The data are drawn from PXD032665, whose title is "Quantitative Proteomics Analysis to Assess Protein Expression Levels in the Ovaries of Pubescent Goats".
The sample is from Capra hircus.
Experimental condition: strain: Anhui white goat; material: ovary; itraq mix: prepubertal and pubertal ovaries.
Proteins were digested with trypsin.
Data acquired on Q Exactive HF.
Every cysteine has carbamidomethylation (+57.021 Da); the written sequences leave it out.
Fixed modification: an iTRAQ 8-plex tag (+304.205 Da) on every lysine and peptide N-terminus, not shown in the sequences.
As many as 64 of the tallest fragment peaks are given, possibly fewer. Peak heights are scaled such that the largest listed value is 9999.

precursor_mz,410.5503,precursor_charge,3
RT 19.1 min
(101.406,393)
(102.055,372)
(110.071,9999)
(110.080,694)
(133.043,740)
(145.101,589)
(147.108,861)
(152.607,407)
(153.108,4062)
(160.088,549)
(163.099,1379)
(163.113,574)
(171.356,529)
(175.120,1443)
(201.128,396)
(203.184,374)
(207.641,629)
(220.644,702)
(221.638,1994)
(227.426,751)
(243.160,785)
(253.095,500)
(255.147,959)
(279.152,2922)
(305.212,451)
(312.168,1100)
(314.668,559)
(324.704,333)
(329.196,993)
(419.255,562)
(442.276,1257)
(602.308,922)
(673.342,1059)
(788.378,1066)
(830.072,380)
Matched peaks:
110.071  immonium H
133.043  immonium C(cam)
175.120  y1
221.638  b1^2
255.147  y2-17
279.152  b2^2
305.212  intact tag
312.168  y3-17
314.668  b3^2
329.196  y3
442.276  b1
602.308  y5
673.342  y6
788.378  b4
Putative peptide: HDACLGPR [secure]
Mods: only the fixed ones | Monoisotopic mass: 1228.6289 Da | Precursor error: +0.1 ppm | Matched intensity: 62%